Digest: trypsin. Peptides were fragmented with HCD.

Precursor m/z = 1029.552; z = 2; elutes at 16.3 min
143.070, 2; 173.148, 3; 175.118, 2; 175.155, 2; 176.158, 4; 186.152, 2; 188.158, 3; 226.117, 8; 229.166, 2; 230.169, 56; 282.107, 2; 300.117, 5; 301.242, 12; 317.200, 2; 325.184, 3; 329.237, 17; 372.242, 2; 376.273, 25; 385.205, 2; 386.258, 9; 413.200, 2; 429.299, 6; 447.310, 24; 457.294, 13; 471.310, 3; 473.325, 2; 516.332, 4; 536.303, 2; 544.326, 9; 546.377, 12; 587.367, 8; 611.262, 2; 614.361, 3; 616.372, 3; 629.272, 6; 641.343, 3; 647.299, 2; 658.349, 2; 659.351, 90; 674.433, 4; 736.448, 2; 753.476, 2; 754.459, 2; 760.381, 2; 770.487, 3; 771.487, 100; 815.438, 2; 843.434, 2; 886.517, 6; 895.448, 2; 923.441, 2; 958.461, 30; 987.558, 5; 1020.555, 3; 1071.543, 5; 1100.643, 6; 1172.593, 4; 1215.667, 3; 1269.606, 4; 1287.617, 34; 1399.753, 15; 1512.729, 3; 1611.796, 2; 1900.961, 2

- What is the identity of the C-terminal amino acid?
  It is lysine (K).

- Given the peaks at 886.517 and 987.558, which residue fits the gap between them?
  The step is 101.041; threonine (T) has residue mass 101.048 and matches it.

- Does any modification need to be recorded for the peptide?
  Yes, modified as follows: a TMT 6/10/11-plex tag on the N-terminus and a TMT 6/10/11-plex tag on K16.

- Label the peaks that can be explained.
  int(PQ)	226.117
tag ion	230.169
int(SDP-H2O)	282.107
int(SDP)	300.117
a1	301.242
int(PQV)	325.184
b1	329.237
y1	376.273
b2	386.258
int(PSDI)	413.200
a3	429.299
y2	447.310
b3	457.294
a4	516.332
b4	544.326
y3	546.377
int(PSDITD)	629.272
b5-H2O	641.343
b5	659.351
y4	674.433
y5-NH3	754.459
y5	771.487
a7	815.438
b7	843.434
y6	886.517
b8	958.461
y7	987.558
precursor-H2O++	1020.555
b9	1071.543
y8	1100.643
b10	1172.593
y9	1215.667
b11-H2O	1269.606
b11	1287.617
y11	1399.753
b13	1512.729
b14	1611.796

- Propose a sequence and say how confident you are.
  [+229.1629]-VGASDPSDITDPQVAK[+229.1629]
Confidence: very high, 99%

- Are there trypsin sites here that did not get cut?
  Missed cleavages: none.

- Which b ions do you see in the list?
  b1, b2, b3, b4, b5, b7, b8, b9, b10, b11, b13 and b14.